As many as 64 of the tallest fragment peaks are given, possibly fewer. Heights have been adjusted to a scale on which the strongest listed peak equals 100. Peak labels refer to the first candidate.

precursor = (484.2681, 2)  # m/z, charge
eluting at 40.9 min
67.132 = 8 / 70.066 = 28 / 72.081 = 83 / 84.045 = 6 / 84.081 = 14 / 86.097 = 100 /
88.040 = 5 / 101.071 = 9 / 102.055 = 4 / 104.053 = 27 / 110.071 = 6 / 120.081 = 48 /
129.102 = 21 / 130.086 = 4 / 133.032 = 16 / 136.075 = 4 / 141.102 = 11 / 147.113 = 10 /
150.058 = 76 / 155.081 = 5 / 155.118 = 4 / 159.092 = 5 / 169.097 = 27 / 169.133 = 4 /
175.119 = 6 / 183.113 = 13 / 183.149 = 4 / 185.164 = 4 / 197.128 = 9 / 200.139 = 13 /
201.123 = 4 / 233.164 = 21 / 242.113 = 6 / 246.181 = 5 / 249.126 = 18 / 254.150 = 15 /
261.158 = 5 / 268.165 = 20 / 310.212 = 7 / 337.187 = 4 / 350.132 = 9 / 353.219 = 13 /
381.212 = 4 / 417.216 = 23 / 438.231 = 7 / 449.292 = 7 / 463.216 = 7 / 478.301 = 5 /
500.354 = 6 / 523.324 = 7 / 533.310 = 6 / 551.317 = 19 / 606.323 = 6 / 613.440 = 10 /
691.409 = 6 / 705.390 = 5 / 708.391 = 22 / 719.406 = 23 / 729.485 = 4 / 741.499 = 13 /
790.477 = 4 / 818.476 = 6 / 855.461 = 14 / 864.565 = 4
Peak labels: y1 +M (150.058); y2 +V (249.126); y4 +PA (417.216); b2 +GP (155.081); b3 +S (242.113); b5 +PV (438.231); b6 +I (551.317); b8 +PA (719.406); b9 +V (818.476); b6-H2O (533.310); a6 (523.324); a8 (691.409); a9 (790.477); internal PA-CO (141.102); internal PA (169.097); internal PV-CO (169.133); internal PV (197.128); internal PAV (268.165); internal PVI (310.212); internal PSPV (381.212); internal PVIPA (478.301); P immonium (70.066); V immonium (72.081); L/I immonium (86.097); M immonium (104.053)
Putative IDs:
1) GPSPVIPAVM [99%]
Formula: C44H74N10O12S | Theoretical neutral mass: 966.5208 Da | Bond coverage: 6 of 9 | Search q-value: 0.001 | From protein: SUEL-type lectin domain-containing protein (NEZAVI_LOCUS14677, A0A9P0HS40)

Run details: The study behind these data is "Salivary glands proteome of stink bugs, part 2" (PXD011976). The sample was taken from Nezara viridula. Conditions of this sample: material: salivary glands; sex and stage: mature female; extract: soluble protein extract, trypsin digest. Protease: trypsin. The instrument used was Q Exactive Plus.